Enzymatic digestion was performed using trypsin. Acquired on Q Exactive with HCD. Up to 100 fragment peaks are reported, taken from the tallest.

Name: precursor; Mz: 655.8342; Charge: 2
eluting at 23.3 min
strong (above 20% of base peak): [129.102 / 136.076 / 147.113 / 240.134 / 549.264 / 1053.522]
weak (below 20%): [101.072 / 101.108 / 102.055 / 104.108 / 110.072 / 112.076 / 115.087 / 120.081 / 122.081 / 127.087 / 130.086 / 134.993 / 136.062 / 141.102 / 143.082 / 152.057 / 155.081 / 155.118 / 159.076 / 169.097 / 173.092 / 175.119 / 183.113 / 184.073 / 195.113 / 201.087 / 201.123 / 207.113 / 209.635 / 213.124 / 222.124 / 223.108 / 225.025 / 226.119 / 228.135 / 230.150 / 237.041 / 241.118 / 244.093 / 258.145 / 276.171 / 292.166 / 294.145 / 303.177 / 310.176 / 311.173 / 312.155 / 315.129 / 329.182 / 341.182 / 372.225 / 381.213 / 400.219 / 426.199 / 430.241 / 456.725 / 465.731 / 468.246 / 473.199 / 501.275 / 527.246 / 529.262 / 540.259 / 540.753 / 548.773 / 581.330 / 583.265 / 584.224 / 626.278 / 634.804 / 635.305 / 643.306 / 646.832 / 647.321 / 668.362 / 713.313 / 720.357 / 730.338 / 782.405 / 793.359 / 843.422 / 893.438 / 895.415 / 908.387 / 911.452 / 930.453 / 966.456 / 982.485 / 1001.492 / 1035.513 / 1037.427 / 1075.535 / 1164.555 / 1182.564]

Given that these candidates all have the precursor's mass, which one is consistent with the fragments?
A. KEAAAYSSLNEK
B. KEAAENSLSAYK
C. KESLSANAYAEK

Answer: B
In terms of matched b and y ions, the counts are 10 for A, 22 for B and 6 for C.

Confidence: 99%
Peak identities:
* 147.113 = y1
* 310.176 = y2
* 381.213 = y3
* 468.246 = y4
* 581.330 = y5
* 668.362 = y6
* 782.405 = y7
* 911.452 = y8
* 982.485 = y9
* 1053.522 = y10
* 1182.564 = y11
* 258.145 = b2
* 329.182 = b3
* 400.219 = b4
* 529.262 = b5
* 643.306 = b6
* 730.338 = b7
* 843.422 = b8
* 930.453 = b9
* 465.731 = b9++
* 1001.492 = b10
* 1164.555 = b11
* 129.102 = y1-H2O
* 130.086 = y1-NH3
* 292.166 = y2-H2O
* 893.438 = y8-H2O
* 1035.513 = y10-H2O
* 240.134 = b2-H2O
* 241.118 = b2-NH3
* 311.173 = b3-H2O
* 312.155 = b3-NH3
* 626.278 = b6-NH3
* 713.313 = b7-NH3
* 456.725 = b9-H2O++
* 101.108 = a1
* 230.150 = a2
* 372.225 = a4
* 646.832 = precursor-H2O++
* 647.321 = precursor-NH3++
* 115.087 = internal-AA-CO
* 143.082 = internal-AA
* 159.076 = internal-SA
* 173.092 = internal-EA-CO
* 183.113 = internal-SL-H2O
* 201.087 = internal-EA
* 201.123 = internal-SL
* 244.093 = internal-EN
* 315.129 = internal-AEN
* 102.055 = Imm-E
* 136.076 = Imm-Y